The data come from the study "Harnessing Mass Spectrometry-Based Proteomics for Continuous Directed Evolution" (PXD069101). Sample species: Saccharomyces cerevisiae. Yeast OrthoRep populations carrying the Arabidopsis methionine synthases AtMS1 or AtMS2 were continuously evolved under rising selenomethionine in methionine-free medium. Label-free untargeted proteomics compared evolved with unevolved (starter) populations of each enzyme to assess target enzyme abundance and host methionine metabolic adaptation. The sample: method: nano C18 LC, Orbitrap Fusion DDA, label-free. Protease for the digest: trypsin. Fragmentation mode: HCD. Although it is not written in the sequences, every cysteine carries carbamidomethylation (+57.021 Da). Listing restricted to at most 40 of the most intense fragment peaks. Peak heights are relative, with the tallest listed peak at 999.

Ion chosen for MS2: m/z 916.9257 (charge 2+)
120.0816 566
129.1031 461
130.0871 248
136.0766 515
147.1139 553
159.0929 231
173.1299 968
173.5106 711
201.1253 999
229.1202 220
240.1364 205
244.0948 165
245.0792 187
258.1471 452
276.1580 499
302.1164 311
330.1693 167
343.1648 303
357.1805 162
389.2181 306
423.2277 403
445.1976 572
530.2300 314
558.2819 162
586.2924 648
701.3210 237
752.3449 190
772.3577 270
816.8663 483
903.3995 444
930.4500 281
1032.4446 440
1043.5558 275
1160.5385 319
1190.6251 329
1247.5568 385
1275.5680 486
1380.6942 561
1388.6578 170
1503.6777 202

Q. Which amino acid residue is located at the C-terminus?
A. Residue: lysine (K).

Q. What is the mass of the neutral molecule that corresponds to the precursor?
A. Neutral mass = 2 × (m/z − 1.00728) = 1831.837 Da.

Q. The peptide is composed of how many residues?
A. The peptide has 15 residues.

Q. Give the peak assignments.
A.
147.1139  y1
276.1580  y2
423.2277  y3
586.2924  y4
701.3210  y5
772.3577  y6
903.3995  y7
1032.4446  y8
1160.5385  y9
1275.5680  y10
1388.6578  y11
1503.6777  y12
752.3449  y12++
816.8663  y13++
201.1253  b2
330.1693  b3
445.1976  b4
558.2819  b5
930.4500  b8
1247.5568  b11
129.1031  y1-H2O
130.0871  y1-NH3
258.1471  y2-H2O
173.1299  a2
229.1202  int DL
245.0792  int ED
120.0816  F immonium
136.0766  Y immonium

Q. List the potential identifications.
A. SLEDLDKEMADYFEK (confidence 99%)